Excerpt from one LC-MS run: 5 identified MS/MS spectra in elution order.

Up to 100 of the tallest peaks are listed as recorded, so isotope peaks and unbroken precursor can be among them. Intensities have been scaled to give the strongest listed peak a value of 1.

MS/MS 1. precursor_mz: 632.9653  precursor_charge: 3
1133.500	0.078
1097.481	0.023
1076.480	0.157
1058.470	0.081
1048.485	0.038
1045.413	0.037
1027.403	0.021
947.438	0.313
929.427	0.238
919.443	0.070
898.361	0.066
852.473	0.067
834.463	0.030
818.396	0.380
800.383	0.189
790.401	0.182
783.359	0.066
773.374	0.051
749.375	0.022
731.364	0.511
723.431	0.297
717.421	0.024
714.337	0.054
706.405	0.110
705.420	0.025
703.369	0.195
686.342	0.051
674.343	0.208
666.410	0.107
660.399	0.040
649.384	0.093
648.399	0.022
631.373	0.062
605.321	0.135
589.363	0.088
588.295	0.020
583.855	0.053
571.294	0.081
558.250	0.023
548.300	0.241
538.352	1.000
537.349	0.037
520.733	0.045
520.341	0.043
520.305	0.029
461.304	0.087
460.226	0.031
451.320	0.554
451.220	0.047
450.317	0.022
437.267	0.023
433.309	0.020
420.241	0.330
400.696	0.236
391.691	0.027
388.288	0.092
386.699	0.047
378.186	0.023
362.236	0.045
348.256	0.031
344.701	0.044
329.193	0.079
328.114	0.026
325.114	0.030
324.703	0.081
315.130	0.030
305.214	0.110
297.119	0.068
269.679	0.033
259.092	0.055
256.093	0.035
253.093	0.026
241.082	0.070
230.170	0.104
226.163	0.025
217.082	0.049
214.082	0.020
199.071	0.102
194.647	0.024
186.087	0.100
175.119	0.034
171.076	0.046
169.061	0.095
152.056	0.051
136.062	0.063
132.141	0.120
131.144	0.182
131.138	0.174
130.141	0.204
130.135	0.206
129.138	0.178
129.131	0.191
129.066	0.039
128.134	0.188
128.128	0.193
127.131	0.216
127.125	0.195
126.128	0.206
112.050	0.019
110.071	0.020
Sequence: [TMTpro]-DQGS[Phospho]GSEEGQSK[TMTpro] (good, 85%) / [TMTpro]-DQGSGS[Phospho]EEGQSK[TMTpro] (speculative, 15%)
PTMs: a TMTpro tag on the N-terminus, phosphorylation on S4 and a TMTpro tag on K12; Elemental formula: C61[13C]14H124N17[15N]4O33P; Calculated mass: 1895.8759 Da; Explained intensity: 71%; Precursor neutral mass: 1895.874 Da
Matched peaks under the best match: 126.128 (reporter ion), 127.125 (reporter ion), 127.131 (reporter ion), 128.128 (reporter ion), 128.134 (reporter ion), 129.131 (reporter ion), 129.138 (reporter ion), 130.135 (reporter ion), 130.141 (reporter ion), 131.138 (reporter ion), 131.144 (reporter ion), 132.141 (reporter ion), 186.087 (int. QG), 199.071 (int. SE-H2O), 217.082 (int. SE), 226.163 (y1²⁺), 241.082 (int. EE-H2O), 259.092 (int. EE), 269.679 (y2²⁺), 297.119 (int. EGQ-H2O), 305.214 (intact tag), 315.130 (int. EGQ), 324.703 (y3-H2O²⁺), 420.241 (b1), 433.309 (y1-H2O), 451.320 (y1), 520.305 (a2), 520.341 (y2-H2O), 538.352 (y2), 548.300 (b2), 588.295 (b3-NH3), 605.321 (b3), 648.399 (y3-H2O), 649.384 (y3-NH3), 666.410 (y3), 674.343 (b4-H3PO4), 705.420 (y4-H2O), 706.405 (y4-NH3), 723.431 (y4), 731.364 (b5-H3PO4), 818.396 (b6-H3PO4), 834.463 (y5-H2O), 852.473 (y5), 898.361 (b6-H2O), 947.438 (b7-H3PO4), 1027.403 (b7-H2O), 1045.413 (b7), 1076.480 (b8-H3PO4), 1133.500 (b9-H3PO4)

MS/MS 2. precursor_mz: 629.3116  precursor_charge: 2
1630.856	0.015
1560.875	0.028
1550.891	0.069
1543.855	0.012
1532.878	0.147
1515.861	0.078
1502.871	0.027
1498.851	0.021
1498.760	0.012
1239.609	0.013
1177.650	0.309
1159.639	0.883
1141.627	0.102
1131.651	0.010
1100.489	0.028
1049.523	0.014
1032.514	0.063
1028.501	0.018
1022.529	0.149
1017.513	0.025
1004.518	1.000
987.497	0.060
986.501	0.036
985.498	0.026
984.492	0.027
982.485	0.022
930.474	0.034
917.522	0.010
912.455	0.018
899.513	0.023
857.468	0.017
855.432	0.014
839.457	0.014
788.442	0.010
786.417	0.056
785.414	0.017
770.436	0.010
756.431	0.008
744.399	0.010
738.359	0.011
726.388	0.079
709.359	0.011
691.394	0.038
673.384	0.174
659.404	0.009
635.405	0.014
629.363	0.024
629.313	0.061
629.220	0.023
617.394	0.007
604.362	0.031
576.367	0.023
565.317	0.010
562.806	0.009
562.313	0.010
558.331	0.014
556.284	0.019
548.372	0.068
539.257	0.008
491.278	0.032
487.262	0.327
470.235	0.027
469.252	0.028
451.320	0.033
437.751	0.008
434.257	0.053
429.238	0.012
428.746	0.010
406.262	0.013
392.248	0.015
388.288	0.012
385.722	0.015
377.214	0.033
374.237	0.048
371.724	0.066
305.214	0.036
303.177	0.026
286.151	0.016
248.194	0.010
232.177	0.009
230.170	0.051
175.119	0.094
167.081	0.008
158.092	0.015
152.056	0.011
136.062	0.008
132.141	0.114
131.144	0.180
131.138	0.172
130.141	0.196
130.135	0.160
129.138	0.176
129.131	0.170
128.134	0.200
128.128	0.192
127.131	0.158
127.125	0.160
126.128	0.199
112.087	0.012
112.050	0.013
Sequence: [TMTpro]-EGLS[Phospho]PSQR (firm, 99%)
PTMs: a TMTpro tag on the N-terminus and phosphorylation on S4; Elemental formula: C43[13C]7H86N13[15N]2O20P; Calculated mass: 1256.6087 Da; Explained intensity: 44%; Precursor neutral mass: 1256.609 Da
Matched peaks: 112.087 (imm(R-NH3)), 126.128 (reporter ion), 127.125 (reporter ion), 127.131 (reporter ion), 128.128 (reporter ion), 128.134 (reporter ion), 129.131 (reporter ion), 129.138 (reporter ion), 130.135 (reporter ion), 130.141 (reporter ion), 131.138 (reporter ion), 131.144 (reporter ion), 132.141 (reporter ion), 158.092 (y1-NH3), 175.119 (y1), 286.151 (y2-NH3), 303.177 (y2), 305.214 (intact tag), 406.262 (a1), 434.257 (b1), 469.252 (y4-H2O), 470.235 (y4-NH3), 487.262 (y4), 491.278 (b2), 556.284 (y5-H3PO4), 576.367 (a3), 604.362 (b3), 629.313 (p²⁺), 673.384 (b4-H3PO4), 726.388 (y7-H3PO4), 770.436 (b5-H3PO4), 857.468 (b6-H3PO4)

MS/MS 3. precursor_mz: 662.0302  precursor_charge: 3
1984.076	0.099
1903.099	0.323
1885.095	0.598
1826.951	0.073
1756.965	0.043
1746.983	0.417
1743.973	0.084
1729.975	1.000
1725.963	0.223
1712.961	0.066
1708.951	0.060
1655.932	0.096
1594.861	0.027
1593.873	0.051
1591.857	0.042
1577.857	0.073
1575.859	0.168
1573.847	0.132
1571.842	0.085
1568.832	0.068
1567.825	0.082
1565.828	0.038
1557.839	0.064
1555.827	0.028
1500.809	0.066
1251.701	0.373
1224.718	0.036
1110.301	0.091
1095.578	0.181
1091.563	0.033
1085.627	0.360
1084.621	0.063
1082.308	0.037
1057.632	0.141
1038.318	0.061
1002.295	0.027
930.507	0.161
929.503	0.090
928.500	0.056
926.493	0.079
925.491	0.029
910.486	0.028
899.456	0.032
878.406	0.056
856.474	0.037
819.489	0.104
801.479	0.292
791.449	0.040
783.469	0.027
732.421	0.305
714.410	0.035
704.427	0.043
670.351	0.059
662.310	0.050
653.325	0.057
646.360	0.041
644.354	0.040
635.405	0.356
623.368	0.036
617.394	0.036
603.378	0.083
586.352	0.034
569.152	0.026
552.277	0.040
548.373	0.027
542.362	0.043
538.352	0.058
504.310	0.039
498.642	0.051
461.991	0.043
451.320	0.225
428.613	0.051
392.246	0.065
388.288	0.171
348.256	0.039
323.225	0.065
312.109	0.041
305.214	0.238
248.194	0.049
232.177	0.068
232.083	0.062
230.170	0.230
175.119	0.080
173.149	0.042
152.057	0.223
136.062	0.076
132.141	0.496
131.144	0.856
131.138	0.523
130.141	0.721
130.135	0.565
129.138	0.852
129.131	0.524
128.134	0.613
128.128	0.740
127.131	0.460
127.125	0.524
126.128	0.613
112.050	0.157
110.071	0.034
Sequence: [TMTpro]-SC[Carbamidomethyl]TK[TMTpro]PS[Phospho]PSK[TMTpro] (firm, 99%)
PTMs: a TMTpro tag on the N-terminus, carbamidomethylation on C2, a TMTpro tag on K4, phosphorylation on S6 and a TMTpro tag on K9; Elemental formula: C64[13C]21H146N15[15N]6O27PS; Calculated mass: 1983.0682 Da; Explained intensity: 57%; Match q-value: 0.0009; Precursor neutral mass: 1983.069 Da
Matched peaks: 126.128 (reporter ion), 127.125 (reporter ion), 127.131 (reporter ion), 128.128 (reporter ion), 128.134 (reporter ion), 129.131 (reporter ion), 129.138 (reporter ion), 130.135 (reporter ion), 130.141 (reporter ion), 131.138 (reporter ion), 131.144 (reporter ion), 132.141 (reporter ion), 305.214 (intact tag), 392.246 (b1), 451.320 (y1), 538.352 (y2), 552.277 (b2), 617.394 (y3-H2O), 635.405 (y3), 653.325 (b3), 704.427 (y4-H3PO4), 801.479 (y5-H3PO4), 899.456 (y5), 1057.632 (a4), 1085.627 (b4), 1251.701 (b6-H3PO4), 1984.076 (p)

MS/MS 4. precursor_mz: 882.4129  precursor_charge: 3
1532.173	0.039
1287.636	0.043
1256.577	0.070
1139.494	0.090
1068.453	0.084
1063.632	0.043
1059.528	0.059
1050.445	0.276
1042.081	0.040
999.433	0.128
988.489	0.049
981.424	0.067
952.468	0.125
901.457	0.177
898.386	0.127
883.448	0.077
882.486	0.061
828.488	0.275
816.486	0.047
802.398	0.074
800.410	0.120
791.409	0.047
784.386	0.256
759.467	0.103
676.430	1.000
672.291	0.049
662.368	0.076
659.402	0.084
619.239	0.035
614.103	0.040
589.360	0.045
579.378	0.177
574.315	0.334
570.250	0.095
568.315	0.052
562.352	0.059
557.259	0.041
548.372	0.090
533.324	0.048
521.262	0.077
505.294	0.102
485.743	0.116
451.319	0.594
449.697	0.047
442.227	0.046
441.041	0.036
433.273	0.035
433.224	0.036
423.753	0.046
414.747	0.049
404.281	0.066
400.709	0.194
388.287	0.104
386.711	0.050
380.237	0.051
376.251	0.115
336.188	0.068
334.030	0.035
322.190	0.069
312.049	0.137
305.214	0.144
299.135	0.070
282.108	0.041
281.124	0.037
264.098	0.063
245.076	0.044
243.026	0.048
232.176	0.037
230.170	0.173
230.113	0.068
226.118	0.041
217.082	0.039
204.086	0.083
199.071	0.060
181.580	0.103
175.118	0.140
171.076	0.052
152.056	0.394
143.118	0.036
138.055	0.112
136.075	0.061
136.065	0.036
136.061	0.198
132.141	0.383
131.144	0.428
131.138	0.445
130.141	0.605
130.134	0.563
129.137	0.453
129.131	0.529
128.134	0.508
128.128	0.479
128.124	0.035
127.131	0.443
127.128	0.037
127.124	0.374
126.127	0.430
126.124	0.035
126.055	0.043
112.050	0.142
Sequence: [TMTpro]-AES[Phospho]PETSAVESTQST[Phospho]PQK[TMTpro] (good, 95%)
PTMs: a TMTpro tag on the N-terminus, phosphorylation on S3, phosphorylation on T15 and a TMTpro tag on K18; Elemental formula: C92[13C]14H177N23[15N]4O46P2; Calculated mass: 2644.2167 Da; Explained intensity: 65%; Precursor neutral mass: 2644.217 Da
Matched peaks: 126.124 (reporter ion), 126.127 (reporter ion), 127.124 (reporter ion), 127.128 (reporter ion), 127.131 (reporter ion), 128.124 (reporter ion), 128.128 (reporter ion), 128.134 (reporter ion), 129.131 (reporter ion), 129.137 (reporter ion), 130.134 (reporter ion), 130.141 (reporter ion), 131.138 (reporter ion), 131.144 (reporter ion), 132.141 (reporter ion), 305.214 (intact tag), 376.251 (b1), 380.237 (y4-H3PO4²⁺), 423.753 (y5-H3PO4²⁺), 451.319 (y1), 505.294 (b2), 562.352 (y2-NH3), 574.315 (b3-H3PO4), 579.378 (y2), 659.402 (y3-NH3), 672.291 (b3), 676.430 (y3), 759.467 (y4-H3PO4), 800.410 (b5-H3PO4), 898.386 (b5), 901.457 (b6-H3PO4), 981.424 (b6-H2O), 988.489 (b7-H3PO4), 999.433 (b6), 1059.528 (b8-H3PO4), 1068.453 (b7-H2O), 1139.494 (b8-H2O), 1256.577 (b9), 1287.636 (b10-H3PO4)

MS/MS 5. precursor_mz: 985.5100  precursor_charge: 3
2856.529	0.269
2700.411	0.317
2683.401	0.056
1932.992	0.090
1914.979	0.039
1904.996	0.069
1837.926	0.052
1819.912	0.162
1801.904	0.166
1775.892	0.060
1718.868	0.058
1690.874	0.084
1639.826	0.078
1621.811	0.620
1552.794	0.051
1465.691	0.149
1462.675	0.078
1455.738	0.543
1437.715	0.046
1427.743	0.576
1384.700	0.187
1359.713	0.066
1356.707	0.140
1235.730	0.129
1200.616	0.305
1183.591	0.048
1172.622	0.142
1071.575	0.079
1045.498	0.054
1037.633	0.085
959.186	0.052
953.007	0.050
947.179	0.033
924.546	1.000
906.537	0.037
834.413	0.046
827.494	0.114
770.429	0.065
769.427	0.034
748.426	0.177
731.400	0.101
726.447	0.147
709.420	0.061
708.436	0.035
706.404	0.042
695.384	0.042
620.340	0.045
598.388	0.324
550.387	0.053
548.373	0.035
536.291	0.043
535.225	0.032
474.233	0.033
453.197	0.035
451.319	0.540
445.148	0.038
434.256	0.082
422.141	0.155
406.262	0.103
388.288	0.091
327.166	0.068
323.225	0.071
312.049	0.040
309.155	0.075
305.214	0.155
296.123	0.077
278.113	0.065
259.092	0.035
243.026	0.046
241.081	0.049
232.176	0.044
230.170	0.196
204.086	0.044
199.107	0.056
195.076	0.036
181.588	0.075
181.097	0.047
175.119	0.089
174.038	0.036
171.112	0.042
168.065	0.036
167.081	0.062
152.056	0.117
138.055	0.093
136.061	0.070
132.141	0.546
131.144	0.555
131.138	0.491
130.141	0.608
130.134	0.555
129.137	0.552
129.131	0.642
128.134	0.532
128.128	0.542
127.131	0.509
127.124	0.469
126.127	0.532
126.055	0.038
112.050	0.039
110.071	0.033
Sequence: [TMTpro]-EASRPPEEPSAPS[Phospho]PTLPTQFK[TMTpro] (firm, 98%)
PTMs: a TMTpro tag on the N-terminus, phosphorylation on S13 and a TMTpro tag on K21; Elemental formula: C116[13C]14H207N28[15N]4O43P; Calculated mass: 2953.5083 Da; Explained intensity: 79%; Precursor neutral mass: 2953.508 Da
Matched peaks: 126.127 (reporter ion), 127.124 (reporter ion), 127.131 (reporter ion), 128.128 (reporter ion), 128.134 (reporter ion), 129.131 (reporter ion), 129.137 (reporter ion), 130.134 (reporter ion), 130.141 (reporter ion), 131.138 (reporter ion), 131.144 (reporter ion), 132.141 (reporter ion), 171.112 (int. PT-CO), 181.097 (int. PT-H2O), 199.107 (int. PT), 241.081 (int. EE-H2O), 259.092 (int. EE), 305.214 (intact tag), 309.155 (int. PTQ-H2O), 327.166 (int. PTQ), 406.262 (a1), 434.256 (b1), 451.319 (y1), 453.197 (int. PPEE), 474.233 (int. PTQF), 536.291 (b7²⁺), 598.388 (y2), 708.436 (y3-H2O), 709.420 (y3-NH3), 726.447 (y3), 731.400 (b4-NH3), 748.426 (b4), 827.494 (y4), 906.537 (y5-H2O), 924.546 (y5), 1037.633 (y6), 1071.575 (b7), 1172.622 (a8), 1183.591 (b8-NH3), 1200.616 (b8), 1235.730 (y8), 1356.707 (a10), 1384.700 (b10), 1427.743 (a11), 1437.715 (b11-H2O), 1455.738 (b11), 1552.794 (b12), 1621.811 (b13-H3PO4), 1639.826 (y12-H2O), 1718.868 (b14-H3PO4), 1819.912 (b15-H3PO4), 1932.992 (b16-H3PO4)

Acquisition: The biological source of the sample is Mus musculus. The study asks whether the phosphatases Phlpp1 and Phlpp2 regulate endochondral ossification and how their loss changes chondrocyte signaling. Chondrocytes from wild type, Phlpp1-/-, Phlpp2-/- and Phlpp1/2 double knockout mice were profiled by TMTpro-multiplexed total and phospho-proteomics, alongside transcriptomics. Sample conditions: material: chondrocytes; extract: phosphopeptide enriched (Fe-NTA); fraction: 07. Digestion protease: trypsin. Acquisition was done on Orbitrap Fusion Lumos.